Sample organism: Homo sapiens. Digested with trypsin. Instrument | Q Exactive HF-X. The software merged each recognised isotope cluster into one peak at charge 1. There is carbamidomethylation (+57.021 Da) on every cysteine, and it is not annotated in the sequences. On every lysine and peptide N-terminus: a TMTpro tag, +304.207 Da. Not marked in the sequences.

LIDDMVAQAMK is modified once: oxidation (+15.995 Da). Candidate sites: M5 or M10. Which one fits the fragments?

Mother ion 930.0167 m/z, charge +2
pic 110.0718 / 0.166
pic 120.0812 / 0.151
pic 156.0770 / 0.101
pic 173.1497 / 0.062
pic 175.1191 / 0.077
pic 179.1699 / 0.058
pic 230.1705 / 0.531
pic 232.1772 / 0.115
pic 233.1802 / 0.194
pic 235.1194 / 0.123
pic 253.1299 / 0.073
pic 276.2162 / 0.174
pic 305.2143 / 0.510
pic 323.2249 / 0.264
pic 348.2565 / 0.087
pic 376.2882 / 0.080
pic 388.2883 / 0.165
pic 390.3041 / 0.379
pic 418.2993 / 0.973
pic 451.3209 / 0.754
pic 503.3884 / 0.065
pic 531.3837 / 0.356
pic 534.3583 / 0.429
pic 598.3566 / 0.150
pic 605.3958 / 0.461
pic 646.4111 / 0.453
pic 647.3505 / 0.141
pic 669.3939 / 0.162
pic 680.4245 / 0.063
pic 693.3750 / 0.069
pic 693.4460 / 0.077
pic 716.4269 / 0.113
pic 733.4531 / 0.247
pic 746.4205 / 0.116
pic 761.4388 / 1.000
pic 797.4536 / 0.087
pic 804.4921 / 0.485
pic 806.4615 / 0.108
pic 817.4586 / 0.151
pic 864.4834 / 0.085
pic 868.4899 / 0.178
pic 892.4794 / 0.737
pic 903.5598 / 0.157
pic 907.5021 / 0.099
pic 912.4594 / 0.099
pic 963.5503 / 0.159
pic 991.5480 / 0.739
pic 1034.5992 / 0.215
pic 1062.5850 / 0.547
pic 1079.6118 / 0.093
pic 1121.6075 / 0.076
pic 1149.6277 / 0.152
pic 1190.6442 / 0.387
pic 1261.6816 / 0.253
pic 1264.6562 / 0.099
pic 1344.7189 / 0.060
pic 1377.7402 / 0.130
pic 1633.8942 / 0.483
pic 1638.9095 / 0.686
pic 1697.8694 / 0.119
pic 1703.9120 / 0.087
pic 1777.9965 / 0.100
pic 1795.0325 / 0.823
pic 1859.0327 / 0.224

The site that agrees with b5 at 892.4794, b6 at 991.5480 and b7 at 1062.5850 is M10 and not M5. site: M10 | peptide: LIDDMVAQAM(+15.99)K.

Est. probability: 99%
Fragment assignments: 305.2143 = cleaved tag, 390.3041 = a1, 418.2993 = b1, 451.3209 = y1, 503.3884 = a2, 531.3837 = b2, 534.3583 = y2-CH4SO, 598.3566 = y2, 605.3958 = y3-CH4SO, 646.4111 = b3, 669.3939 = y3, 733.4531 = y4-CH4SO, 761.4388 = b4, 797.4536 = y4, 804.4921 = y5-CH4SO, 864.4834 = a5, 868.4899 = y5, 892.4794 = b5, 903.5598 = y6-CH4SO, 963.5503 = a6, 991.5480 = b6, 1034.5992 = y7-CH4SO, 1062.5850 = b7, 1149.6277 = y8-CH4SO, 1190.6442 = b8, 1261.6816 = b9, 1264.6562 = y9-CH4SO, 1344.7189 = b10-CH4SO, 1377.7402 = y10-CH4SO, 1859.0327 = p